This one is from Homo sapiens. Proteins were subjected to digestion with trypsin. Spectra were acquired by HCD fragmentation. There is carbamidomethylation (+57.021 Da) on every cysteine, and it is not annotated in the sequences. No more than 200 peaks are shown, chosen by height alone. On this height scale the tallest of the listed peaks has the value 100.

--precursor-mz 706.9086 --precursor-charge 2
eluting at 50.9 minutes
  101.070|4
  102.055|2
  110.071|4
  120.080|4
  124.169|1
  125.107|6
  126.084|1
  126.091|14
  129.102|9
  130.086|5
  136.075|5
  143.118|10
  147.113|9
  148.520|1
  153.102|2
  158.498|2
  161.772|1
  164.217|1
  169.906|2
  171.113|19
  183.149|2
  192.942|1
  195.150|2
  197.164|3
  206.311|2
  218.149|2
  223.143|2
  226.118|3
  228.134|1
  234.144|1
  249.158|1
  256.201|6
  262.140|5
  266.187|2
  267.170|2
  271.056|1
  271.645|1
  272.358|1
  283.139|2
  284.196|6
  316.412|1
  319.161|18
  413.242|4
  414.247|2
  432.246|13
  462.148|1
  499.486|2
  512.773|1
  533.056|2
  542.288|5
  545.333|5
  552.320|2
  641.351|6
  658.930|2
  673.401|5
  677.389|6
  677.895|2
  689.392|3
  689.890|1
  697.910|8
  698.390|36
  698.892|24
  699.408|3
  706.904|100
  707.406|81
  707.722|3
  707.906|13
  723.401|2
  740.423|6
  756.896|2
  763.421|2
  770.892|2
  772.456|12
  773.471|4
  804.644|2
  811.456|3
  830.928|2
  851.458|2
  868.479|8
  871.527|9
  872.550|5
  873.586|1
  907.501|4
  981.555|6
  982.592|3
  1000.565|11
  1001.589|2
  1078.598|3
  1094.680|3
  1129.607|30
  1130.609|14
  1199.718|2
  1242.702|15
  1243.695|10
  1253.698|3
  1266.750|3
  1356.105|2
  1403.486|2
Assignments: 147.113: y1; 262.140: y2; 319.161: y3; 432.246: y4; 545.333: y5; 673.401: y6; 772.456: y7; 871.527: y8; 1000.565: y9; 1129.607: y10; 1242.702: y11; 171.113: b1; 284.196: b2; 413.242: b3; 542.288: b4; 641.351: b5; 740.423: b6; 868.479: b7; 981.555: b8; 129.102: y1-H2O; 130.086: y1-NH3; 266.187: b2-H2O; 267.170: b2-NH3; 723.401: b6-NH3; 851.458: b7-NH3; 143.118: a1; 256.201: a2; 697.910: prec-H2O 2+; 698.390: prec-NH3 2+; 706.904: prec 2+; 228.134: internal VQ; 101.070: imm(Q); 102.055: imm(E); 414.247: b3 iso1; 698.892: prec-NH3 2+ iso1; 707.406: prec 2+ iso1; 707.906: prec 2+ iso2; 1130.609: y10 iso1; 1243.695: y11 iso1
Sequence: (ac)-KLEEVVQILGDK
Match probability: 90%
Mods: acetylation on the N-terminus; Precursor error: +7.4 ppm; Intensity explained: 78%; Observed mass: 1411.803 Da